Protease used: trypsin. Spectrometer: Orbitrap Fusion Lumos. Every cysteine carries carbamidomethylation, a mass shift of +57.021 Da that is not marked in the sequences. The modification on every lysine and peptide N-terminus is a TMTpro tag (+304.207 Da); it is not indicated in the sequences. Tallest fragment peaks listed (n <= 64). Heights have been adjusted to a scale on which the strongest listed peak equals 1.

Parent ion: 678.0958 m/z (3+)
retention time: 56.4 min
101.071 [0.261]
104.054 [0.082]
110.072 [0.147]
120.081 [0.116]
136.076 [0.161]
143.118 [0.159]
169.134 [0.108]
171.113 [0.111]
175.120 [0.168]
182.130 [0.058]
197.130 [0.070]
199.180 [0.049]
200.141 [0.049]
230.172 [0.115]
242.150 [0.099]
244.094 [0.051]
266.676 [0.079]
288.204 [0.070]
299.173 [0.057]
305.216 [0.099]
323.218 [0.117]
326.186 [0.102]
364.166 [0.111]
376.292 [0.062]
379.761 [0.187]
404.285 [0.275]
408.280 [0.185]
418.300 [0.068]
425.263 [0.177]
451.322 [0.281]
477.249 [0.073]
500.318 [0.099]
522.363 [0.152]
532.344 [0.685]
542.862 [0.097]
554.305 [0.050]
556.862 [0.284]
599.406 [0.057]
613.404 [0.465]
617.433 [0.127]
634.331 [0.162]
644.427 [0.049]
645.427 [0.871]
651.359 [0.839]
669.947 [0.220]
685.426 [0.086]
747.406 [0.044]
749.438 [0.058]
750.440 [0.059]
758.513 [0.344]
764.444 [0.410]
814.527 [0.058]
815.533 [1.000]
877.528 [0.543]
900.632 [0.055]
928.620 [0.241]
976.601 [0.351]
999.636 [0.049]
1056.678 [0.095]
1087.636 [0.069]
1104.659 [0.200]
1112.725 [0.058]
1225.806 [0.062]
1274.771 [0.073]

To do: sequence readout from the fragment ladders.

The uncharged mass of the precursor at m/z 678.0958 (3+) is 2031.266 Da.

We read the y series from the C-terminus, starting from water plus a proton (19.018):
y1 175.120: +156.102 = R
y2 288.204: +113.084 = L/I
y3 425.263: +137.059 = H
y4 554.305: +129.042 = E
y5 651.359: +97.054 = P
y6 764.444: +113.085 = L/I
y7 877.528: +113.084 = L/I
y8 976.601: +99.073 = V
y9 1104.659: +128.058 = Q
y11 1274.771: +170.112 = maybe A + V, or G + L/I; order not shown
Last y ion to MH+: 757.50 = an unread stretch

b ions, from the N-terminus, starting at a proton (1.007):
b1 404.285: +403.278 = V with the terminal +304.21
b2 532.344: +128.059 = Q
b3 645.427: +113.083 = L/I
b4 758.513: +113.086 = L/I
b5 815.533: +57.020 = G
b6 928.620: +113.087 = L/I
b7 1056.678: +128.058 = Q

The peptide that matches is VQLLGLQVLLPEHLR, with a calculated mass of 2031.253 Da. Caveat: nothing in these steps tells L from I.

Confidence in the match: 0.99
Annotation:
101.07,Q immonium
110.07,H immonium
143.12,int(LG-CO)
171.11,int(LG)
175.12,y1
242.15,int(QL)
288.20,y2
299.17,int(GLQ)
305.22,intact tag
326.19,y5(2+)
364.17,int(PEH)
376.29,a1
404.29,b1
425.26,y3
477.25,int(LPEH)
532.34,b2
554.31,y4
617.43,a3
634.33,y5-NH3
645.43,b3
651.36,y5
685.43,y12-H2O(2+)
758.51,b4
764.44,y6
815.53,b5
877.53,y7
928.62,b6
976.60,y8
1056.68,b7
1087.64,y9-NH3
1104.66,y9
1274.77,y11